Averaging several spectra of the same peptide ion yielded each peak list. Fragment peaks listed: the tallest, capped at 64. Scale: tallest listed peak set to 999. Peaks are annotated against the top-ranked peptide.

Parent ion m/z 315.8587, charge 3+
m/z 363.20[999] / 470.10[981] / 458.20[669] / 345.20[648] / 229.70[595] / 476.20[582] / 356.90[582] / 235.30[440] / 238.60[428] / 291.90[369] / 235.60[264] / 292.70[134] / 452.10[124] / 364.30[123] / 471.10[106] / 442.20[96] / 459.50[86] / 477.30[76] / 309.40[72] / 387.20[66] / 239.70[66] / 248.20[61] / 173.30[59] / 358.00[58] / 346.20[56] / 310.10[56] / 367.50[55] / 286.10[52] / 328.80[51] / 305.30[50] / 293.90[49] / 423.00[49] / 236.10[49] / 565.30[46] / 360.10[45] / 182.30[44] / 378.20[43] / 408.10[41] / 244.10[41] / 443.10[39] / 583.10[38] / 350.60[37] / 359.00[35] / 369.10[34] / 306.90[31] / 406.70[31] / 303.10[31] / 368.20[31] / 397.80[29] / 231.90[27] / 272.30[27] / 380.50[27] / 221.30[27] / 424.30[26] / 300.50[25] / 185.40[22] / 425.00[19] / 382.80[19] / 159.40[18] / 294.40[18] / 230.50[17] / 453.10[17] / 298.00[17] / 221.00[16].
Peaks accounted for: y2 (248.20), y3 (363.20), y4 (476.20), y4^2 (238.60), b3 (244.10), b5 (470.10), b5^2 (235.60), y3 isotope (364.30), b5 isotope (471.10), y4 isotope (477.30)
First choice: TAAILLDTK, probability 99%
Modifications: none; Chemical formula: C42H76N10O14; Calculated monoisotopic mass: 944.5542 Da; Bond coverage: 4 of 8; Source protein: Pyruvate kinase I (pykF, P0AD61); Residues whose order the peaks leave open: T1-A3, T8-K9

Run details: The sample material stems from Escherichia coli. The experiment used CID for fragmentation. Fragment masses are of low resolution, good to about 0.5 m/z.